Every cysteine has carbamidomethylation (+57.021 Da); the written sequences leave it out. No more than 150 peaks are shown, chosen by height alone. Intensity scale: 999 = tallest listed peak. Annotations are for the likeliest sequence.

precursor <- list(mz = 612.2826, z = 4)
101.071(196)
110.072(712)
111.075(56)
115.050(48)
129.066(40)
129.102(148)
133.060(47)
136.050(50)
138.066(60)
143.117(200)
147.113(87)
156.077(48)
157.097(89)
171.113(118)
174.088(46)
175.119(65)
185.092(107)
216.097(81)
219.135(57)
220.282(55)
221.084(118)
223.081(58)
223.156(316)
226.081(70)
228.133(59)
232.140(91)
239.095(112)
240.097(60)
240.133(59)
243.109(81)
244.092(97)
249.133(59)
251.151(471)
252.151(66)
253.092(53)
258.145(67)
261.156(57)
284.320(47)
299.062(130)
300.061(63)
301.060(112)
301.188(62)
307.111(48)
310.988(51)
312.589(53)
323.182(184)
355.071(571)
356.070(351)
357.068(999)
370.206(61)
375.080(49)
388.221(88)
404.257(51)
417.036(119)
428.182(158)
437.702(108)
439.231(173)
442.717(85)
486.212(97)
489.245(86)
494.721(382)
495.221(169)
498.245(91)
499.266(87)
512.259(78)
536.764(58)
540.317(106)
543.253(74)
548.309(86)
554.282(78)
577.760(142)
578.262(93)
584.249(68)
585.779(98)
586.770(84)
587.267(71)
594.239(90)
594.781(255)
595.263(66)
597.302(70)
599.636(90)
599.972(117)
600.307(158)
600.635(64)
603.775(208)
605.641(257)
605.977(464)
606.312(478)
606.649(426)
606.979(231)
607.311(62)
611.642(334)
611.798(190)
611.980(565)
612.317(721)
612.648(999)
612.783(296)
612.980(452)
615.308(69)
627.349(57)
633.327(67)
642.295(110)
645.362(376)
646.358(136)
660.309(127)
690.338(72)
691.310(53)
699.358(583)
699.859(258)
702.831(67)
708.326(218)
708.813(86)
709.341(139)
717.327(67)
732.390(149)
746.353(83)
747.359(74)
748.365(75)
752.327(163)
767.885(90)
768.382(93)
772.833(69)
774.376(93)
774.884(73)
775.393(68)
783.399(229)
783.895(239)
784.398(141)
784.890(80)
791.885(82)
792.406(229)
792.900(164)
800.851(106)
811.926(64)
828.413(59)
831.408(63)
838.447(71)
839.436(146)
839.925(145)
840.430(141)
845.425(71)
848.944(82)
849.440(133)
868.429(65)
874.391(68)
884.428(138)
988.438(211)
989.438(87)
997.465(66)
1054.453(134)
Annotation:
219.135  y2+
404.257  y4+
548.309  y6+
645.362  y7+
323.182  y7++
732.390  y8+
115.050  b2+
243.109  b3+
874.391  b9+
437.702  b9++
988.438  b10+
494.721  b10++
543.253  b11++
586.770  b12++
800.851  b16++
258.145  y3-H2O+
627.349  y7-H2O+
828.413  y9-H2O+
226.081  b3-NH3+
486.212  b10-NH3++
577.760  b12-H2O++
428.182  int. PSQD
540.317  int. PSGKGL
101.071  immonium Q
110.072  immonium H
111.075  immonium H iso1
495.221  b10++ iso1
578.262  b12-H2O++ iso1
587.267  b12++ iso1
989.438  b10+ iso1
Top candidate: GGQAHHGTQNPSQDQGNSPSGKGLS - 0.90
Elemental formula: C97H152N36O39
Precursor error: -0.2 ppm
Share of listed intensity explained: 18%
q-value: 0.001
Peptide ends: one end was not made by the enzyme
Order not shown by the fragments: A4-Q9, Q13-G16, S20-G21, K22-G23, L24-S25

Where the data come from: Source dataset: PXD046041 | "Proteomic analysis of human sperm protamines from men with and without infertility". The origin of the sample is Homo sapiens. Recorded for this sample: material: sperm; extract: acid-extracted protamines, gel bands of protamine 1 and 2. Digestion: trypsin. Measured on Orbitrap Fusion Lumos.